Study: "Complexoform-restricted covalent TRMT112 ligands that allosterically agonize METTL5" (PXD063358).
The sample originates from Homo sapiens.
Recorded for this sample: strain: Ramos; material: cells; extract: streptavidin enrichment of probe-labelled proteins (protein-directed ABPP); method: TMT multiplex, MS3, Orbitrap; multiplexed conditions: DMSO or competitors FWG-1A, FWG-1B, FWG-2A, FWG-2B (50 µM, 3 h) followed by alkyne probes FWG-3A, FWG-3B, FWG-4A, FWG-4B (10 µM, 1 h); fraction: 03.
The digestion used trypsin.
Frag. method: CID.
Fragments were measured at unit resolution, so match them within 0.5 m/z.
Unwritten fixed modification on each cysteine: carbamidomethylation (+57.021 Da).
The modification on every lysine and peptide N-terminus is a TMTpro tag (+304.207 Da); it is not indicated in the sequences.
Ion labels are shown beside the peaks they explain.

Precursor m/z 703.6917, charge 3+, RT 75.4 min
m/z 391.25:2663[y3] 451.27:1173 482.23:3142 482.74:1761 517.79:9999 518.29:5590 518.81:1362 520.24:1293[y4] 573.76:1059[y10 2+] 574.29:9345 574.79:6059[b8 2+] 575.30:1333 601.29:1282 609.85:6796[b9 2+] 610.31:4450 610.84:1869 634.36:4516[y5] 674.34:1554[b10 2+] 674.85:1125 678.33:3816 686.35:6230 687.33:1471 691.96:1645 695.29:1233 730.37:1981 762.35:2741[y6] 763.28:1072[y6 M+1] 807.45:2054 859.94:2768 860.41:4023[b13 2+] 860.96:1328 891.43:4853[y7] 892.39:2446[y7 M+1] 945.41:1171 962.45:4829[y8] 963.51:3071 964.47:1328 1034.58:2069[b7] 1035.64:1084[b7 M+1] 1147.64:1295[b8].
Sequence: SVTLEEAIAEQNESER 0.99
Modified residues: only the fixed ones; Theoretical neutral mass: 2108.0558 Da; Share of listed intensity explained: 41%; Bond coverage: 8 of 15; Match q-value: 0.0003; Protein match: BCL-6 corepressor (BCOR, Q6W2J9); Location: 1064-1079; Neutral mass: 2108.053 Da